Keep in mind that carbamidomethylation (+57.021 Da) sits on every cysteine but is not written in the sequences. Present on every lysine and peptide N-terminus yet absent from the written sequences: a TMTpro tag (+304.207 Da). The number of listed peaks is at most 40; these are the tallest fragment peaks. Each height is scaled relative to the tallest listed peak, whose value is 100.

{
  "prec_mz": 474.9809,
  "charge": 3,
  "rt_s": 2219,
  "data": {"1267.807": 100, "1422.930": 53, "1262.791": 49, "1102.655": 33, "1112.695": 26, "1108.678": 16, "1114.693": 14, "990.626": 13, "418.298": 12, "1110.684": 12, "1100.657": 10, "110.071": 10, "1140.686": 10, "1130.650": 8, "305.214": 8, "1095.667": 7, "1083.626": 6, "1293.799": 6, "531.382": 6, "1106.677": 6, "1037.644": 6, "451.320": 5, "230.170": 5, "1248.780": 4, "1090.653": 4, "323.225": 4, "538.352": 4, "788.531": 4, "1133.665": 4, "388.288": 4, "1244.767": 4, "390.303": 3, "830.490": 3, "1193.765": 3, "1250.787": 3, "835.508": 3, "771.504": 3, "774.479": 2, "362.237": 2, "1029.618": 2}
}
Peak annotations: 305.214 (tag ion) | 390.303 (a1) | 418.298 (b1) | 451.320 (y1) | 531.382 (b2) | 538.352 (y2) | 771.504 (b4-NH3) | 774.479 (y4-NH3) | 788.531 (b4) | 1422.930 (p)
Putative peptide: IITRPSK [90%]
PTMs: only the fixed ones | Share of listed intensity explained: 21% | Bond coverage: 5 of 6 | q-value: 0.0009 | From protein: WD repeat-containing protein 18 (Wdr18, Q499N3) | Organism: Rattus norvegicus | Neutral mass: 1421.921 Da

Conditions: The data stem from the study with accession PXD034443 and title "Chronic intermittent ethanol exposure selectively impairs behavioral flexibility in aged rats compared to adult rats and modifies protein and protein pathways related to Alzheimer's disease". This sample is of Rattus norvegicus origin. Experimental condition: material: hippocampus; time: young adult (8 weeks old at start); tmt mix: ethanol gavage and water gavage rats; fraction: 20. Proteins were proteolysed with trypsin. Spectra from Q Exactive HF.